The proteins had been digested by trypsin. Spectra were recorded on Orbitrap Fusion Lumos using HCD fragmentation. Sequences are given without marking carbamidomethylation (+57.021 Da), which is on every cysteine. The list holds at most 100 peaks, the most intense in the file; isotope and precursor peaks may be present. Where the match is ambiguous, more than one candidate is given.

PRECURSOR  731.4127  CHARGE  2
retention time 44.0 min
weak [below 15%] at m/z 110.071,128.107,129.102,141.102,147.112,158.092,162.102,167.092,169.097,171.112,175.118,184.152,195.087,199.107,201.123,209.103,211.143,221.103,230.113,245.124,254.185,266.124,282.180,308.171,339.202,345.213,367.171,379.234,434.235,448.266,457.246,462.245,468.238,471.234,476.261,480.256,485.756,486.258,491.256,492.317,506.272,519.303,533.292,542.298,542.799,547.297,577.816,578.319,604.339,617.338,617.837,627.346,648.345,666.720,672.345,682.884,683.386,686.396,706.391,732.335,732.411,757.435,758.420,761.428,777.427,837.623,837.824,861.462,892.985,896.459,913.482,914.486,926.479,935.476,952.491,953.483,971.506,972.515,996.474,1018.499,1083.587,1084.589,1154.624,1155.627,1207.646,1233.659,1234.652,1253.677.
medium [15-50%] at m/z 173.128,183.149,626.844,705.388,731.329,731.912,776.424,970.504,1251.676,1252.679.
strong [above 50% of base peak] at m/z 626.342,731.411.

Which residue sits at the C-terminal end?
Arginine [R].

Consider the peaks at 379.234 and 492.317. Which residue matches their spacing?
Gap 113.083: leucine or isoleucine (L/I), residue mass 113.084.

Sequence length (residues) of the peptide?
15 residues.

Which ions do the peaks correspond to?
mz,ion
626.342,y13++
731.411,p++
626.844,y13++ isotope
731.912,p++ isotope
970.504,y10
1251.676,y13
776.424,y8
183.149,a2
1252.679,y13 isotope
705.388,y7
913.482,y9
169.097,internal PA
971.506,y10 isotope
1083.587,y11
110.071,imm. H
1154.624,y12
211.143,b2
542.298,y11++
491.256,y5
732.411,p++ 2nd isotope
777.427,y8 isotope
627.346,y13++ 2nd isotope
282.180,internal IPA
617.338,y13-H2O++
604.339,y6
914.486,y9 isotope
141.102,internal PA-CO
379.234,b4
476.261,internal PAIGH
577.816,y12++
485.756,y10++
1084.589,y11 isotope
547.297,internal PAIGHA
457.246,y9++
175.118,y1
682.884,y14++
706.391,y7 isotope
195.087,internal GH
1155.627,y12 isotope
167.092,internal GH-CO
492.317,b5
339.202,internal PAIG
617.837,y13-H2O++ isotope
542.799,y11++ isotope
1234.652,y13-NH3
266.124,internal GHA
686.396,b7
952.491,y10-H2O
953.483,y10-NH3
209.103,internal HA
308.171,internal IGH
230.113,internal GTA
758.420,y8-H2O
245.124,y2-NH3
533.292,y11-H2O++
158.092,y1-NH3
367.171,internal GHAT
1253.677,y13 2nd isotope
578.319,y12++ isotope
184.152,a2 isotope
683.386,y14++ isotope
972.515,y10 2nd isotope
171.112,internal IG
896.459,y9-NH3
486.258,y10++ isotope
1233.659,y13-H2O
757.435,b8
434.235,y4

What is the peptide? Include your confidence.
1. PIPAIGHATLGTASR - very high, 99%

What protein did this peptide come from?
Forkhead box protein K2 (FOXK2, Q01167), residues 530 to 544.

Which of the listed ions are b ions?
b2, b4, b5, b7 and b8.

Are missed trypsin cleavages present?
No missed sites.

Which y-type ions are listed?
y1, y4, y5, y6, y7, y8, y9, y10, y11, y12, y13 and y14.